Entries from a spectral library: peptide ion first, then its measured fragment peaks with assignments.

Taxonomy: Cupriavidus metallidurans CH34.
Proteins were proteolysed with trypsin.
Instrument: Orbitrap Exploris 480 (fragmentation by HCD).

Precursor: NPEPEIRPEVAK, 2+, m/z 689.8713
1038.594 | 1.000 (y9)
212.103 | 0.279 (b2)
195.076 | 0.264 (b2-NH3)
324.118 | 0.256 (b3-NH3)
519.802 | 0.189 (y9++)
341.144 | 0.142 (b3)
227.102 | 0.140 (PE internal)
147.113 | 0.137 (y1)
282.109 | 0.130
910.498 | 0.123
157.133 | 0.111
185.128 | 0.111
812.498 | 0.106 (y7)
199.108 | 0.101 (PE-CO internal)
175.119 | 0.081
632.851 | 0.078 (y11++)
933.404 | 0.076
306.108 | 0.070
657.254 | 0.068
218.150 | 0.067 (y2)
1021.569 | 0.066 (y9-NH3)
1062.473 | 0.065
892.484 | 0.061
496.286 | 0.059 (PEIR internal)
1167.636 | 0.057 (y10)
681.353 | 0.056 (p-NH3++)
184.108 | 0.055 (a2)
575.318 | 0.053 (y10-H2O++)
1082.585 | 0.052
232.140 | 0.052
159.091 | 0.051
152.058 | 0.047
1193.485 | 0.043
543.317 | 0.043 (y5)
614.840 | 0.043
201.124 | 0.041 (y2-NH3)
833.422 | 0.041
261.089 | 0.041
770.339 | 0.040
1149.656 | 0.038
898.489 | 0.038
171.112 | 0.038 (VA internal)
169.097 | 0.036
1003.517 | 0.034
307.093 | 0.034
199.181 | 0.033
967.495 | 0.033
935.401 | 0.033
1022.546 | 0.033
625.258 | 0.033
1038.881 | 0.033
560.301 | 0.032
185.093 | 0.032
964.537 | 0.032
211.142 | 0.032
1150.635 | 0.031
527.131 | 0.031
1194.506 | 0.031
1133.583 | 0.031
143.117 | 0.028 (VA-CO internal)
941.539 | 0.028 (y8)
397.209 | 0.027 (PEVA internal)
169.133 | 0.027
289.161 | 0.027
Estimated confidence: 99%

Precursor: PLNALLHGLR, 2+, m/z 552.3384
893.530 | 1.000 (y8)
183.149 | 0.866 (a2)
595.366 | 0.378 (y5)
1006.616 | 0.327 (y9)
779.489 | 0.322 (y7)
482.283 | 0.315 (y4)
211.144 | 0.290 (b2)
708.452 | 0.249 (y6)
325.185 | 0.231 (b3)
175.119 | 0.206 (y1)
345.225 | 0.169 (y3)
120.081 | 0.162
396.223 | 0.144 (b4)
136.075 | 0.111
876.504 | 0.095 (y8-NH3)
299.171 | 0.089 (LNA internal)
1017.581 | 0.076
509.304 | 0.069 (b5)
129.103 | 0.062
228.135 | 0.061 (LN internal)
186.087 | 0.056 (NA internal)
904.491 | 0.056
158.093 | 0.056 (y1-NH3)
1018.597 | 0.055
503.813 | 0.052 (y9++)
989.595 | 0.050 (y9-NH3)
465.256 | 0.050 (y4-NH3)
213.088 | 0.043
183.169 | 0.043
464.287 | 0.041
288.204 | 0.041 (y2)
719.437 | 0.039
368.230 | 0.038 (a4)
447.772 | 0.036 (y8++ isotope)
447.268 | 0.035 (y8++)
395.233 | 0.035
379.200 | 0.034 (b4-NH3)
171.149 | 0.031
310.141 | 0.031
543.826 | 0.031 (p-NH3++)
185.129 | 0.031 (AL internal)
212.150 | 0.030 (b2 isotope)
554.791 | 0.029
544.320 | 0.028
709.174 | 0.027
429.457 | 0.027
326.182 | 0.026
874.097 | 0.026
298.183 | 0.025 (y5++)
527.578 | 0.025
422.247 | 0.024
328.198 | 0.024 (y3-NH3)
Estimated confidence: 99%